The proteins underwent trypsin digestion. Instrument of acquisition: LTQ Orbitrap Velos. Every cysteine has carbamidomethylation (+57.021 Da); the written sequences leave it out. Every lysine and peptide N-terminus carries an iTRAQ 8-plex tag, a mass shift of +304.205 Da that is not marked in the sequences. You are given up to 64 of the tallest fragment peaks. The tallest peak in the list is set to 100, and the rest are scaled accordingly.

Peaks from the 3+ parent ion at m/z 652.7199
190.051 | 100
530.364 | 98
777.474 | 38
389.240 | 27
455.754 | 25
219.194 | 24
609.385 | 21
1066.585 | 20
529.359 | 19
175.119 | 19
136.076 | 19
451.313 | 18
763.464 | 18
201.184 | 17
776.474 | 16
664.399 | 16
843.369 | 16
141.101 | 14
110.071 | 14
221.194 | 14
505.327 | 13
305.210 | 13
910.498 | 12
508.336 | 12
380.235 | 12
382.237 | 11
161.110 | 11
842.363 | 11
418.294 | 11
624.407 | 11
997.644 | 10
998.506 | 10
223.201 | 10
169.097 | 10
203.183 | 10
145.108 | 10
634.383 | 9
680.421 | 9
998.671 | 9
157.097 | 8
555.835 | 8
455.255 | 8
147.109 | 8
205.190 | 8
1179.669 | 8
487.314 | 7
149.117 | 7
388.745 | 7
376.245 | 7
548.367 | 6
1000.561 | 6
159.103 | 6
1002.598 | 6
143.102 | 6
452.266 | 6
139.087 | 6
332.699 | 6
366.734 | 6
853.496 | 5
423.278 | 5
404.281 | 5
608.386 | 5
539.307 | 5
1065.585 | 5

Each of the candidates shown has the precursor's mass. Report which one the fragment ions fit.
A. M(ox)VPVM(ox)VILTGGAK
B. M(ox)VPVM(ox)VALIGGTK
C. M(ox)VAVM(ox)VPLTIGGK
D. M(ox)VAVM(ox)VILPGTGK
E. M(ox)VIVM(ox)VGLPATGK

(E)
Matching b and y ions: 1 for A, 2 for B, 2 for C, 5 for D and 11 for E.

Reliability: 99%
Assignments: 777.47 (y5), 389.24 (y5^2), 609.39 (y3), 1066.59 (b7), 451.31 (y1), 763.46 (b4), 664.40 (b3), 305.21 (tag ion), 910.50 (b5), 508.34 (y2), 380.24 (y5-H2O^2), 680.42 (y4), 1179.67 (b8), 487.31 (b2-CH4SO)